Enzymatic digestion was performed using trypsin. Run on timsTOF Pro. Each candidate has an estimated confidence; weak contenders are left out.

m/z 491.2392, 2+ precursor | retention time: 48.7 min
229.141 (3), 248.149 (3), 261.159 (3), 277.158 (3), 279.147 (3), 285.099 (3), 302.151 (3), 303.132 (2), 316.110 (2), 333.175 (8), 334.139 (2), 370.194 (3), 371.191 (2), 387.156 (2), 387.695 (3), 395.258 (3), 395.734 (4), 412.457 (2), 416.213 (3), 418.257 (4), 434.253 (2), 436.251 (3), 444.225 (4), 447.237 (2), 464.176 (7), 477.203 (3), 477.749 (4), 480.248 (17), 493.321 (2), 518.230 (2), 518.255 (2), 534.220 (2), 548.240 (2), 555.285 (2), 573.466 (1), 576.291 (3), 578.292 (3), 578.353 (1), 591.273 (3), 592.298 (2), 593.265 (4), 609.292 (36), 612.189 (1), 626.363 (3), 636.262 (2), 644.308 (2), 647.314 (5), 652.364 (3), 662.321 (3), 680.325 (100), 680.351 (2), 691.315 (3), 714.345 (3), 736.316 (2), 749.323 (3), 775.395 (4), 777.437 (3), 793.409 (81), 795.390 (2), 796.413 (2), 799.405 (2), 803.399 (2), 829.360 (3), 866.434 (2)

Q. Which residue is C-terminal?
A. K, lysine.

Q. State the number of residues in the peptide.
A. Number of residues: 9.

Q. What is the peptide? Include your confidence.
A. GMLAEFGEK
ID confidence: 0.99

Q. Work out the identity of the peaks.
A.
ion	m/z
y3	333.175
y4	480.248
y5	609.292
y6	680.325
y7	793.409
b3	302.151
y5-H2O	591.273
y6-H2O	662.321
y7-H2O	775.395
internal EFG	334.139